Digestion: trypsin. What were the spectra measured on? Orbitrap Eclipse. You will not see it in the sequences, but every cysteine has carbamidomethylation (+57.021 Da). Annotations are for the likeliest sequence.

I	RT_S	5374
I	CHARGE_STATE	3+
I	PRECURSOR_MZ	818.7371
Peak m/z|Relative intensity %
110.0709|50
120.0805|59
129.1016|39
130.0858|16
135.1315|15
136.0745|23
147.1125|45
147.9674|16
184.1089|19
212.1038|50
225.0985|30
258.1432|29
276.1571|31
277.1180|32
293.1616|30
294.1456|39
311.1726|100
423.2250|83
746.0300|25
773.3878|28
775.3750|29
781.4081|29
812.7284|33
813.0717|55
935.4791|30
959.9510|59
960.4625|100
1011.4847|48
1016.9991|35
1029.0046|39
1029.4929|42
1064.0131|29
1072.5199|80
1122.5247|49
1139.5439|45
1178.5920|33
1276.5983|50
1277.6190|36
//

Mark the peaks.
147.1125 (y1) | 276.1571 (y2) | 423.2250 (y3) | 1011.4847 (y8) | 1139.5439 (y9) | 1276.5983 (y10) | 1029.0046 (y17(2+)) | 1072.5199 (y18(2+)) | 212.1038 (b2) | 311.1726 (b3) | 1178.5920 (b11) | 959.9510 (b17(2+)) | 129.1016 (y1-H2O) | 130.0858 (y1-NH3) | 258.1432 (y2-H2O) | 1122.5247 (y9-NH3) | 1064.0131 (y18-NH3(2+)) | 293.1616 (b3-H2O) | 294.1456 (b3-NH3) | 184.1089 (a2) | 812.7284 (precursor-H2O(3+)) | 225.0985 (int. SH) | 277.1180 (int. FE) | 110.0709 (immonium H) | 120.0805 (immonium F)

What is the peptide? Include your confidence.
NPVSHSVIACLHQTMNEIFEK
Est. probability: 99%